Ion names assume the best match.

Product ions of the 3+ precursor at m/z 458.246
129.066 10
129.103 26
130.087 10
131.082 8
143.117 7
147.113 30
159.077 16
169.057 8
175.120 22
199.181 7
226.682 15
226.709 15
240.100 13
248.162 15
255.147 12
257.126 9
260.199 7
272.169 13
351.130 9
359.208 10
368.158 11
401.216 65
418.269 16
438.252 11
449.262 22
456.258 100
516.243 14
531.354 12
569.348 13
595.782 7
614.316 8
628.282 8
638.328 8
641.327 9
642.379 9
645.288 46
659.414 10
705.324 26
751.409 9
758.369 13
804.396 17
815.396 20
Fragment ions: {"175.120": "y1 +R", "272.169": "y2 +P", "359.208": "y3 +S", "456.258": "y4 +P", "569.348": "y5 +L", "705.324": "b6", "804.396": "b7 +V", "255.147": "y2-NH3", "438.252": "y4-H2O", "614.316": "y11-NH3++", "641.327": "b6-CH4SO"}
Interpretation: KTQM[Oxidation]AEVLPSPR - 99%
Mods: oxidation on M4
Theoretical neutral mass: 1371.7180 Da
Matched intensity: 34%
Another precursor seems to contribute: TGLEDPER, 2+, precursor 458.72. Ions: b2 159.077, y3 401.216, y4 516.243, y5 645.288, y6 758.369, y7 815.396

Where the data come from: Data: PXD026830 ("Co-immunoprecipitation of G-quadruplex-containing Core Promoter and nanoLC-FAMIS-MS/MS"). Species sampled: Homo sapiens. The study asks how G-quadruplex structures in core promoter DNA influence transcription by identifying nuclear proteins that bind a biotin-labeled G4-forming core promoter DNA. Pull-downs with HEK293T nuclear extract were done with or without the G4-stabilizing ligand TMPyP4 (20 µM). Sample details: strain: HEK293T; material: nuclear extract; extract: pull-down with biotinylated G4-containing core promoter DNA; treatment: TMPyP4; dose: 20 µM. Enzyme: trypsin. Spectra were recorded on Orbitrap Exploris 480 using HCD fragmentation.